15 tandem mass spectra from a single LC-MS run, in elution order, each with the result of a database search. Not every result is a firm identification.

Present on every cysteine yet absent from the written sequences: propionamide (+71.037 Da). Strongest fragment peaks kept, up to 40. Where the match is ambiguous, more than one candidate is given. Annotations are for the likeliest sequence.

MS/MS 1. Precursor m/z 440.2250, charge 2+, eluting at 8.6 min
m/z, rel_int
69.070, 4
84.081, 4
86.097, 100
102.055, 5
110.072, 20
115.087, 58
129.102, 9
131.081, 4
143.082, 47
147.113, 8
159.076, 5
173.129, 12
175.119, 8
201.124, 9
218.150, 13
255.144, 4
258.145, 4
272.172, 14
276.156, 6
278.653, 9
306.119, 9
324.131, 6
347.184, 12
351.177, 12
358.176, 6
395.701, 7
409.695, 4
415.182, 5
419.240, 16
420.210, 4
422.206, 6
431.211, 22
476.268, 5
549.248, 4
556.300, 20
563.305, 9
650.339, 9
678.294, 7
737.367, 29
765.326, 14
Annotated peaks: no ion series assigned
Leading candidate: no peptide assigned

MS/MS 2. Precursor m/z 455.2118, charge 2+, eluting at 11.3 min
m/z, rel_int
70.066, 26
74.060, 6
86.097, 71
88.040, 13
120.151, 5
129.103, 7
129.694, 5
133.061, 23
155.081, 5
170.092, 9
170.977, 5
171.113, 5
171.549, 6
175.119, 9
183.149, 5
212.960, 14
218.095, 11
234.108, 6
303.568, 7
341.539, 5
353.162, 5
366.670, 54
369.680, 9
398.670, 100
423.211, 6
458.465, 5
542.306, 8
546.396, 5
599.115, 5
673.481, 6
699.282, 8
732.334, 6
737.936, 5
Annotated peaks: no ion series assigned
Leading candidate: no peptide assigned

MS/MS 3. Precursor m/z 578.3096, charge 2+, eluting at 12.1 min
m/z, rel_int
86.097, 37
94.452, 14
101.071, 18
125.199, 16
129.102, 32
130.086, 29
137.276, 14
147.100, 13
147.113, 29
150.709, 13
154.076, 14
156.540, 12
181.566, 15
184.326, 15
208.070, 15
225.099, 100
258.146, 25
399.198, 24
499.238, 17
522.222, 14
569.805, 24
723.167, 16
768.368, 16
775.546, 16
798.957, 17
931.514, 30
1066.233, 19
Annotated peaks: y1 +K at 147.113; y8 at 931.514; b2 +SH at 225.099; b7 at 768.368; y1-H2O at 129.102; y1-NH3 at 130.086; y2-NH3 at 258.146; prec-NH3^2+ at 569.805; imm L/I at 86.097; imm Q at 101.071
Leading candidate: SHTQNLSIQK, 75%; alternatively other, 25%

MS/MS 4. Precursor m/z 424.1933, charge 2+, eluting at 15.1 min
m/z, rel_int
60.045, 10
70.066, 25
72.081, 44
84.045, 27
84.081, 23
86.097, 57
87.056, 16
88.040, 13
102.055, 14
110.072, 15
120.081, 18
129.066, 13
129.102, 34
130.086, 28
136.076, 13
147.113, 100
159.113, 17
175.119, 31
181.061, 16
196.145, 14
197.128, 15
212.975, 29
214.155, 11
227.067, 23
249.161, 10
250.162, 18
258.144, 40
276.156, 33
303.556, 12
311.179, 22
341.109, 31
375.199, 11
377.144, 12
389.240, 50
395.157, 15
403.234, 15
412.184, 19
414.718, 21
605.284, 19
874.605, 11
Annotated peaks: no ion series assigned
Leading candidate: no peptide assigned

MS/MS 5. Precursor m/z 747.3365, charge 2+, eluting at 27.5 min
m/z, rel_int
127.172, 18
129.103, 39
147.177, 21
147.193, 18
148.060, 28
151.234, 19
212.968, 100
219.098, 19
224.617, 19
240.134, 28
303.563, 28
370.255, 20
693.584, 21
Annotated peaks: y1 +E at 148.060
Leading candidate: KMTQAQRSGNEDE, 60%; alternatively other, 40%

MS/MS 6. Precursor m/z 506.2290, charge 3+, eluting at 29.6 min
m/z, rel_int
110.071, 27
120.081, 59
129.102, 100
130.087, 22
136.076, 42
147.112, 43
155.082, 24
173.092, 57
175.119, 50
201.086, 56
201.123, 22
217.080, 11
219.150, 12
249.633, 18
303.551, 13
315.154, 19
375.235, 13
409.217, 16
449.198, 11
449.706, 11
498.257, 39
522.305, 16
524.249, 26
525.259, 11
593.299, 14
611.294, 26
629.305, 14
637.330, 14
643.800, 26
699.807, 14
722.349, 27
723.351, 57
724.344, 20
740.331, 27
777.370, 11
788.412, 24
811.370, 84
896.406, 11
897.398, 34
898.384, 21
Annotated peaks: no ion series assigned
Leading candidate: no peptide assigned

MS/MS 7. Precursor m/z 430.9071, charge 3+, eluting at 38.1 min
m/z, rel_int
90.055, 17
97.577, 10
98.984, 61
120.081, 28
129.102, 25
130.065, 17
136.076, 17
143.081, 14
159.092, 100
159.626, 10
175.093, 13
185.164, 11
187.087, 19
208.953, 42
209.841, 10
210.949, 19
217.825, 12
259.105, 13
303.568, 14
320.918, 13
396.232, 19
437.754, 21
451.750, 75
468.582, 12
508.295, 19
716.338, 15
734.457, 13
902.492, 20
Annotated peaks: y1 +A at 90.055; b2 +AA at 143.081; b9 at 902.492; b9^2+ at 451.750; b10^2+ +L at 508.295; imm W at 159.092
Leading candidate: AAAHRPLGQLWA, 75%; alternatively other, 25%

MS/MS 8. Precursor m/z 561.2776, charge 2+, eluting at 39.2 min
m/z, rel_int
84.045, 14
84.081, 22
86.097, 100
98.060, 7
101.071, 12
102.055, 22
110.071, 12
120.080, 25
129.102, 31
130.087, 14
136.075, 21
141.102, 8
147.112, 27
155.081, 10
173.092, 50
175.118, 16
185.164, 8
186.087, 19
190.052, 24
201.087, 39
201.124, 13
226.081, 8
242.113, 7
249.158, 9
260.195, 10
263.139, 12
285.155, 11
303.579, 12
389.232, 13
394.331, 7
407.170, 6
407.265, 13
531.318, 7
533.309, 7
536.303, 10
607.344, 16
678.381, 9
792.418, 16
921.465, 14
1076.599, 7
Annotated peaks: no ion series assigned
Leading candidate: unidentified

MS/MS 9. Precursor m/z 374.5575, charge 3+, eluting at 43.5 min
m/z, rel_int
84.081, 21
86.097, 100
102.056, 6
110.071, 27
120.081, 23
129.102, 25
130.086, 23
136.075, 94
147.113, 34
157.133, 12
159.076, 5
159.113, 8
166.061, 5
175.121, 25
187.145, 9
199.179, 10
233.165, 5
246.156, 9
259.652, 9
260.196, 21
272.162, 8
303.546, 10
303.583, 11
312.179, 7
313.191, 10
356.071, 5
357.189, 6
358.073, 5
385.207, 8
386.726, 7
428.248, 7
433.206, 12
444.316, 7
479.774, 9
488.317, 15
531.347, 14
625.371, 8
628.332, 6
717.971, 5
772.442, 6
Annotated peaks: y1 +K at 147.113; y2 +I at 260.196; y3^2+ +L at 187.145; y4 +A at 444.316; y5 +S at 531.347; b4 at 428.248; y1-H2O at 129.102; y1-NH3 at 130.086; int. SA at 159.076; int. SAL at 272.162; imm K-NH3 at 84.081; imm L/I at 86.097; imm Y at 136.075
Leading candidate: AKDLYSALIK, 95%
Mods: none

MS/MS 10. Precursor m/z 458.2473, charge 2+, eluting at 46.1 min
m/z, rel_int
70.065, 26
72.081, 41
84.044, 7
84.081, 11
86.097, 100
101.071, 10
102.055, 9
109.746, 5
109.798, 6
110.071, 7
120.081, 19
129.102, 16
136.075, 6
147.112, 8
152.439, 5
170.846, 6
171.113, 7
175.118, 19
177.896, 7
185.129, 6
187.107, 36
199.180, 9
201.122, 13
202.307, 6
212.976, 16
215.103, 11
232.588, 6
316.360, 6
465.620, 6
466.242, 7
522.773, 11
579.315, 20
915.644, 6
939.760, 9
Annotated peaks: no ion series assigned
Leading candidate: unidentified

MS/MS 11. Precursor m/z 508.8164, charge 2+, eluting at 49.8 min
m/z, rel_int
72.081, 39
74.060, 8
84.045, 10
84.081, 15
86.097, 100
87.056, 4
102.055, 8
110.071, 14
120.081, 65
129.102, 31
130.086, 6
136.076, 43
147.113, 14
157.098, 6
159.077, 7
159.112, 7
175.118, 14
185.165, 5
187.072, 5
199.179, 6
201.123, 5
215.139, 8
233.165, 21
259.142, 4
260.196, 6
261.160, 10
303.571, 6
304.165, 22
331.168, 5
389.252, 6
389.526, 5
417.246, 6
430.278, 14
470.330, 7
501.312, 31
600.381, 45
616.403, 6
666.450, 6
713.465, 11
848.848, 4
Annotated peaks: no ion series assigned
Leading candidate: unidentified

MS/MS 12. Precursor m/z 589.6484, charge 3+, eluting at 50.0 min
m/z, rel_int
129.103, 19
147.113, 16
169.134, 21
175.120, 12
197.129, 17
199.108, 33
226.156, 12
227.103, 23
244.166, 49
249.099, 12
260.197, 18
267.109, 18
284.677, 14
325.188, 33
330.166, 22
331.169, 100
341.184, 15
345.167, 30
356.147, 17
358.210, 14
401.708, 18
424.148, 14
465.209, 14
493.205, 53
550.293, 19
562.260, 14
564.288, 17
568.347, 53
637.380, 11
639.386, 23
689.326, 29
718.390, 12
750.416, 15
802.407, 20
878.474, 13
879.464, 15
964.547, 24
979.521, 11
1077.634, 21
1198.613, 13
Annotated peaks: y1 +R at 175.120; y9 at 964.547; y10 +L at 1077.634; b12-H2O at 1198.613
Leading candidate: THDHAQLLSGVGFKTR, 55%; alternatively AFFTSKALNM[Oxidation]AIPGGPK selected as M+1, 20%; alternatively other, 25%
More than one sequence is compatible with the scan.

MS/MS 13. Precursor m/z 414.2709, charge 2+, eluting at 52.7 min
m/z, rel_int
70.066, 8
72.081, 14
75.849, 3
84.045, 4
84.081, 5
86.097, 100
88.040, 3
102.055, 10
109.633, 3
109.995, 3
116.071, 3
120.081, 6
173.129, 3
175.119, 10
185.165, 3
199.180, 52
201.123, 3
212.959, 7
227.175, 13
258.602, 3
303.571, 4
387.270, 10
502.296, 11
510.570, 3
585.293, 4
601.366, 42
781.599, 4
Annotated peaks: y1 +R at 175.119; y3 +VI at 387.270; y4 +D at 502.296; y5 +V at 601.366; b2 +LI at 227.175; a2 at 199.180; imm V at 72.081; imm L/I at 86.097; imm D at 88.040
Leading candidate: LIVDVIR, 60%; alternatively other, 40%

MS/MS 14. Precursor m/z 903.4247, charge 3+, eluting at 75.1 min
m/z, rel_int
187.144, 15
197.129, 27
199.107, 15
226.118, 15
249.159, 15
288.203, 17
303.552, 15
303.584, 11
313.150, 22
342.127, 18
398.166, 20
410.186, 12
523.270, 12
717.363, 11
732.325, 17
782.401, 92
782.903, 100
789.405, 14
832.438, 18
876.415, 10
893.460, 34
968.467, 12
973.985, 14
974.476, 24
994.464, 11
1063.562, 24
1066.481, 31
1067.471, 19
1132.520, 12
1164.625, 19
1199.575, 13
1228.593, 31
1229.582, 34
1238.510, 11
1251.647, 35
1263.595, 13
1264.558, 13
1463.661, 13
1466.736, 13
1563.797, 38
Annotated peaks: no ion series assigned
Leading candidate: unknown

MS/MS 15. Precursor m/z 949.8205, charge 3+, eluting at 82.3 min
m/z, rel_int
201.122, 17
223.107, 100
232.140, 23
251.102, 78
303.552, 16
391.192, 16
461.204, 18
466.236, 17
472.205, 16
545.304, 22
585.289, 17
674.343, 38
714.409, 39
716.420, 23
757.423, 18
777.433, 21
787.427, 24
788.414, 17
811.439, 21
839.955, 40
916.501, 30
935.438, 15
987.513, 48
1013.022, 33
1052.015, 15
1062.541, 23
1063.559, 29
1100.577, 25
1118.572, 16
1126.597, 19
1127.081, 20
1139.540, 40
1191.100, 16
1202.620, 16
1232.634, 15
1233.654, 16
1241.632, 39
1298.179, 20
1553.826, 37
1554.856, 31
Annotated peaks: no ion series assigned
Leading candidate: unidentified

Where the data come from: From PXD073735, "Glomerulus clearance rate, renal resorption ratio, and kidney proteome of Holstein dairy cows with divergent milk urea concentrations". Taxonomy: Bos taurus. Conditions of this sample: strain: German Holstein; material: kidney cortex and medulla; medium: total mixed ration, 15% crude protein. The sample was digested using trypsin. Mass spectrometer used: Q Exactive HF.